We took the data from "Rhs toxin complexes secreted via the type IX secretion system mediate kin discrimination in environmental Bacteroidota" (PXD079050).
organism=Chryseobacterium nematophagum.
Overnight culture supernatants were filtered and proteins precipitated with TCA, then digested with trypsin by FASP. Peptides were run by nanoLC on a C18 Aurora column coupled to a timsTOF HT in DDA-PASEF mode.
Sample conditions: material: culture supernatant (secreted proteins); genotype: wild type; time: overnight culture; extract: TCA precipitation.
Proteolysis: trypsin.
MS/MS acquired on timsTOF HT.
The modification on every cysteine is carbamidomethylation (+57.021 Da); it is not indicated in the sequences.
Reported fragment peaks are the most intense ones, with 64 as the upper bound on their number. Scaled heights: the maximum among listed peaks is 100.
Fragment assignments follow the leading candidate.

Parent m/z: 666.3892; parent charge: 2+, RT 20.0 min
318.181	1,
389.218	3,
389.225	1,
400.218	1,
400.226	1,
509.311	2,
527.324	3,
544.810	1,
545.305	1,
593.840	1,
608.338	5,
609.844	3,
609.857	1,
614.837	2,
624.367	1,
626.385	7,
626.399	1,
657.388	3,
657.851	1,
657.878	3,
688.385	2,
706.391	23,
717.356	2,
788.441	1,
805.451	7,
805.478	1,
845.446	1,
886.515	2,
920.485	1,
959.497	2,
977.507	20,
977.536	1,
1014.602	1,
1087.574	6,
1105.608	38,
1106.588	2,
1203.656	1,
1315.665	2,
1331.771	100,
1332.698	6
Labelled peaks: 318.181 y3, 706.391 y6, 805.451 y7, 920.485 y8, 977.507 y9, 1105.608 y10, 609.844 y11^2, 527.324 b5, 626.385 b6, 886.515 b8, 1014.602 b9, 788.441 y7-17, 959.497 y9-18, 1087.574 y10-18, 509.311 b5-18, 657.388 precursor-18^2, 657.878 precursor-17^2, 1331.771 precursor, 389.218 PYK internal, 400.218 KGDV internal
Call: LIKGDVPYKGNK
ID confidence: 0.99
Chemical formula: C61H102N16O17; Precursor error: +2.2 ppm; Matched intensity: 86%; Bonds covered: 8 of 11; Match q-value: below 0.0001; From protein: T9SS C-terminal target domain-containing protein (D1632_11810, A0A3M7L6U2); Organism: Chryseobacterium nematophagum; Observed mass: 1330.764 Da; Order not fixed by the main ion series: P7-Y8, G10-K12